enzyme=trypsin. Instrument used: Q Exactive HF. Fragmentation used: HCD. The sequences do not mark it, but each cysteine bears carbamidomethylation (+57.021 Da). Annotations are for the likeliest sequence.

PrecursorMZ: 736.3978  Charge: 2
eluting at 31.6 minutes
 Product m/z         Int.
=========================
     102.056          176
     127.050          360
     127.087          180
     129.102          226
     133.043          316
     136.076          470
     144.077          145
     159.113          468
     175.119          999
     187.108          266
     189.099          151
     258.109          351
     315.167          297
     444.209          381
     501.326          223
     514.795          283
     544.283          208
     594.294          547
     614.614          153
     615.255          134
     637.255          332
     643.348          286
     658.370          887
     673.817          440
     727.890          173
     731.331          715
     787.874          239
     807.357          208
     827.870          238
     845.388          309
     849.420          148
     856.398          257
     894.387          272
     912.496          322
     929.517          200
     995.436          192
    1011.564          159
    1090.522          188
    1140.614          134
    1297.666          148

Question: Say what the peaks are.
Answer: y1 = 175.119, y4 = 501.326, y8 = 929.517, y9++ = 514.795, y11++ = 643.348, b2 = 187.108, b3 = 315.167, b4 = 444.209, b12 = 1297.666, y8-NH3 = 912.496, y9-NH3 = 1011.564, a2 = 159.113, prec-NH3++ = 727.890, imm. E = 102.056

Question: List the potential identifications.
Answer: SVQEVAEVEAVRR (99%)

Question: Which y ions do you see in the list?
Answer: y1, y4, y8, y9 and y11.

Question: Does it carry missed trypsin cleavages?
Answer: 1, located after R12.

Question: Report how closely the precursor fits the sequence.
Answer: We calculate m/z 736.3968, so the error is +1.4 ppm.

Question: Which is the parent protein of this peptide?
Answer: Plectin (A0A8D0NHE9), residues 3765 to 3777 (other genes whose proteins hold it: 27).